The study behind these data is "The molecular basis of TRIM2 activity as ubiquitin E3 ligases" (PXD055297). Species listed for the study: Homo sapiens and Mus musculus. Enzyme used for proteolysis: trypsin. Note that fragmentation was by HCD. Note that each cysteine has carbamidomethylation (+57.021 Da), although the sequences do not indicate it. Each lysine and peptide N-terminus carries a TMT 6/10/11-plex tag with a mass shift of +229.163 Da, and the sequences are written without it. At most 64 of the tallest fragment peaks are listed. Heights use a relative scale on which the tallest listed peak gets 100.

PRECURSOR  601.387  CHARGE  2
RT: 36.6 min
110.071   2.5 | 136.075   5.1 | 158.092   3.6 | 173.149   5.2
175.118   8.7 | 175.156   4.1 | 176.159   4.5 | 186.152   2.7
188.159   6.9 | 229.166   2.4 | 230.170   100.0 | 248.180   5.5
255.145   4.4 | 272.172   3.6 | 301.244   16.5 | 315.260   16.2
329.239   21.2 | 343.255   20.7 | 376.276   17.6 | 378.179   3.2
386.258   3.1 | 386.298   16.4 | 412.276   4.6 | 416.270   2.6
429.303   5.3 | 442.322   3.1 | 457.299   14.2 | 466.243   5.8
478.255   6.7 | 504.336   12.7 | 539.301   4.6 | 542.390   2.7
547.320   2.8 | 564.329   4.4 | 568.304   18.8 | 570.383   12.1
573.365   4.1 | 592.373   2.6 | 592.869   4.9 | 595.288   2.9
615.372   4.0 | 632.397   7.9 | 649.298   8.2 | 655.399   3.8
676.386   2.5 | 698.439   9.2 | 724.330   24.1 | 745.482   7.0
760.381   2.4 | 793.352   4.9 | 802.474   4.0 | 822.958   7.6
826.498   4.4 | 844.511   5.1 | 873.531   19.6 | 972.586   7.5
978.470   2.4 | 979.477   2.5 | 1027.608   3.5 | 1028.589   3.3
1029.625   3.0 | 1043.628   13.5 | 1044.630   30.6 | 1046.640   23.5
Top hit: VGALQQK (99%)
PTMs: only the fixed ones; Elemental formula: C48[13C]8H98N12[15N]2O14; Theoretical neutral mass: 1200.7596 Da; Share of listed intensity explained: 45%; Measured neutral mass: 1200.759 Da
Identified fragments: intact tag = 230.170; a1 = 301.244; b1 = 329.239; y1 = 376.276; b2 = 386.258; a3 = 429.303; b3 = 457.299; y2 = 504.336; a4 = 542.390; b4 = 570.383; parent-H2O++ = 592.373; parent-NH3++ = 592.869; y3-NH3 = 615.372; y3 = 632.397; b5 = 698.439; y4 = 745.482; b6 = 826.498; y6 = 873.531